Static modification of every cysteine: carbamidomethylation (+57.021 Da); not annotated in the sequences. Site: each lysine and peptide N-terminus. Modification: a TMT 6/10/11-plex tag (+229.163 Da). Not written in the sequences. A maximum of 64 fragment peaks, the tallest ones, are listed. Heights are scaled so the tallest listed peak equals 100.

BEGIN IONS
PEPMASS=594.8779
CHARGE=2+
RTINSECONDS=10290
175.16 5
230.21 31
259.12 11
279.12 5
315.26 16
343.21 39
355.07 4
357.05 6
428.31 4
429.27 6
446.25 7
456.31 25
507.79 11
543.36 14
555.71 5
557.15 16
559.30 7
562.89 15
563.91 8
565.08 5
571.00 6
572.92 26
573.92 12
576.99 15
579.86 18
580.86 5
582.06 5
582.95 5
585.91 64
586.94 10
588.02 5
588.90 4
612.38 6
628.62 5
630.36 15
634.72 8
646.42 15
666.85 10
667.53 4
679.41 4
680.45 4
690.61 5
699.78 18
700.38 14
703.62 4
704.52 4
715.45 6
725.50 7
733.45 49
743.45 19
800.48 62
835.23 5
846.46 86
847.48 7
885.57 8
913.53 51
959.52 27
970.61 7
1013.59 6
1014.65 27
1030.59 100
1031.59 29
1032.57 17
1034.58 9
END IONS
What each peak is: 175.16 [y1] | 259.12 [y2-NH3] | 315.26 [a1] | 343.21 [b1] | 429.27 [y4-NH3] | 446.25 [y4] | 456.31 [b2] | 543.36 [b3] | 559.30 [y5] | 585.91 [precursor-H2O^2+] | 612.38 [b4-H2O] | 630.36 [b4] | 646.42 [y6] | 725.50 [b5-H2O] | 733.45 [y7] | 743.45 [b5] | 800.48 [b6] | 846.46 [y8] | 847.48 [y8 M+1] | 885.57 [a7] | 913.53 [b7] | 1014.65 [b8]
Top candidate: LLSSLGITR
Probability: 99%
Alternative assignments: -
Mods: only the fixed ones | Elemental formula: C50[13C]4H98N13[15N]O15 | Precursor error: -2.4 ppm | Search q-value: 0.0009 | Peptide ends: one end was not made by the enzyme

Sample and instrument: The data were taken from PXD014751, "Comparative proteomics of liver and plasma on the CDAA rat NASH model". Material from Rattus norvegicus was analysed. Proteins were proteolysed with trypsin. Setup: Orbitrap Fusion Lumos, CID. Low-resolution MS/MS; allow 0.5 m/z on fragment masses.